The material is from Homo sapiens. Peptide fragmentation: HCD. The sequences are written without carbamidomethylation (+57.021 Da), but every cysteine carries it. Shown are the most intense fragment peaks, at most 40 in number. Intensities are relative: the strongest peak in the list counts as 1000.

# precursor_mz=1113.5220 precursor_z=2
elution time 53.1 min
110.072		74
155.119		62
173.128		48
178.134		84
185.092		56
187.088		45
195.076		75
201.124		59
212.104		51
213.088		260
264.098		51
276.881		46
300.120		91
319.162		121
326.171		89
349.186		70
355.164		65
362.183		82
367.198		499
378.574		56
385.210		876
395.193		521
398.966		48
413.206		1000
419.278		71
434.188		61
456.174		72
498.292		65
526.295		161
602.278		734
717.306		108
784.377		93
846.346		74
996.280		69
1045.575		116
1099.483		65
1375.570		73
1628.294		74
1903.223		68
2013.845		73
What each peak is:
319.16 y3
434.19 y4
602.28 y6
717.31 y7
846.35 y8
1375.57 y13
213.09 b2
300.12 b3
413.21 b4
526.30 b5
195.08 b2-H2O
395.19 b4-H2O
185.09 a2
385.21 a4
498.29 a5
173.13 int SL-CO
201.12 int SL
326.17 int IPD
456.17 int PADGD
Proposed sequence: (-17.03)-QTSLIPDLSEELAEDPADGDK (confidence 0.99)
Modified residues: cyclisation to pyroglutamate on the N-terminus | Monoisotopic mass: 2225.0223 Da | Error: +3.2 ppm | Explained intensity: 71% | Backbone bonds with an ion: 10 of 20 | Source protein: Dynein axonemal assembly factor 8 (DNAAF8, Q8IYS4) | Protein positions: 58-78 | Observed mass: 2225.029 Da | Order not shown by the fragments: Q1-T2, P6-L8, S9-A13, P16-A17, G19-K21